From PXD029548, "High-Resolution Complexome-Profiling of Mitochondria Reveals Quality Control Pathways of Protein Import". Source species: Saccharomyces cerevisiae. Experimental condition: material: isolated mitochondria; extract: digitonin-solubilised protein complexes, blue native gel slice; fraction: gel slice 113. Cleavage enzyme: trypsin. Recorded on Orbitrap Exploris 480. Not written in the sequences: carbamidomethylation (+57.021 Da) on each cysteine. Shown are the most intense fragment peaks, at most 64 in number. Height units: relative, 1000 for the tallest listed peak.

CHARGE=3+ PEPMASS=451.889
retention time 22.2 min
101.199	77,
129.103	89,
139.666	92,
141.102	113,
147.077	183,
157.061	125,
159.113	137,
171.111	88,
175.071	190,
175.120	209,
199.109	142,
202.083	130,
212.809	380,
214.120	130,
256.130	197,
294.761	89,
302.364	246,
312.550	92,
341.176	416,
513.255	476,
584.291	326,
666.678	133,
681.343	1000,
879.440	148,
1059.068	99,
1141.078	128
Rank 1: SSVNSPTPAGSGHR, 90%
PTMs: none
Formula: C54H88N20O21
Monoisotopic mass: 1352.6433 Da
Share of listed intensity explained: 69%
Neutral mass: 1352.645 Da
Order not fixed by the main ion series: V3-S5, P6-T7, G10-H13
Ions assigned: 147.077 = a2, 157.061 = b2-H2O, 171.111 = int PT-CO, 175.071 = b2, 175.120 = y1, 199.109 = int PT, 202.083 = int NS, 214.120 = int VN, 256.130 = b3-H2O, 341.176 = y7++, 513.255 = y5, 584.291 = y6, 681.343 = y7, 879.440 = y9